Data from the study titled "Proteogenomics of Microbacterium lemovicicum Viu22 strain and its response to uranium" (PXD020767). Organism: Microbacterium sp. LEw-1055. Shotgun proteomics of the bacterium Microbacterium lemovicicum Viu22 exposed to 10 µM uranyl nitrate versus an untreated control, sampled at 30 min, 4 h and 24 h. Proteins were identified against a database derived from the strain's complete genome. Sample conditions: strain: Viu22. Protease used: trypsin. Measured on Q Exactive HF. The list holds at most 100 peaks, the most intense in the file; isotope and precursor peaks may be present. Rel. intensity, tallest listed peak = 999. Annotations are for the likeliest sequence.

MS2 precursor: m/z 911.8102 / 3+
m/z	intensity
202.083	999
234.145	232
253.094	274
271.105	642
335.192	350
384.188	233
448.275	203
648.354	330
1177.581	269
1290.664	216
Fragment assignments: y2 +SK = 234.15, y3 +T = 335.19, y4 +L = 448.28, y6 +AE = 648.35, y11 = 1177.58, y12 +L = 1290.66, b2 +NS = 202.08, b3-H2O = 271.11, b4-H2O = 384.19
Plausible peptides: {"NSSILETLRDTNVLSDDLVAELTSK": "highly likely, 90%"}
Modified residues: none
Chemical formula: C115H197N31O45
Calculated mass: 2732.4080 Da
Precursor mass error: +0.3 ppm
Explained intensity: 93%
Precursor neutral mass: 2732.409 Da
Order not fixed by the main ion series: N1-S2, S3-V13, S15-V19, A20-E21, S24-K25